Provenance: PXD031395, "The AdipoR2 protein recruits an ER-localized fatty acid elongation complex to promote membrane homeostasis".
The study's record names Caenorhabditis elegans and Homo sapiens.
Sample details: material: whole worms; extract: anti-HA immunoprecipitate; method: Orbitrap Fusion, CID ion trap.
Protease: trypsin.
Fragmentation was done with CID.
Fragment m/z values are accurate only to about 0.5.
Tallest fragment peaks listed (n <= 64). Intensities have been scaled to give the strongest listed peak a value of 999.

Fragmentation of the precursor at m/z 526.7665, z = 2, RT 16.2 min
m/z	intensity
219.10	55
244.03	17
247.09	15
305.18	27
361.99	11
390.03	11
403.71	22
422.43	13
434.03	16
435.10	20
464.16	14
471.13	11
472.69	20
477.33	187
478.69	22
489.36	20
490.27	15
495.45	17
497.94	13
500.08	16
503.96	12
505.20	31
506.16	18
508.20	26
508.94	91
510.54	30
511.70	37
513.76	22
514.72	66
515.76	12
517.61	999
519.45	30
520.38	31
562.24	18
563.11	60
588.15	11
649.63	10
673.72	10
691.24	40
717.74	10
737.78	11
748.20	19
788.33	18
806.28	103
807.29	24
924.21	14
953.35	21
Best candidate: VFDKEETGK
ID confidence: firm, 99%
Modified residues: none
Formula: C46H73N11O17
Error: -0.1 ppm
Backbone bonds with an ion: 5 of 8
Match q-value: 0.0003
Protein match: Myosin, essential light chain (mlc-3, P53014)
Precursor neutral mass: 1051.518 Da
Peak labels: 219.10 is a2, 305.18 is y3, 403.71 is y7++, 477.33 is y8++, 517.61 is precursor-H2O++, 563.11 is y5, 691.24 is y6, 806.28 is y7, 807.29 is y7 M+1, 953.35 is y8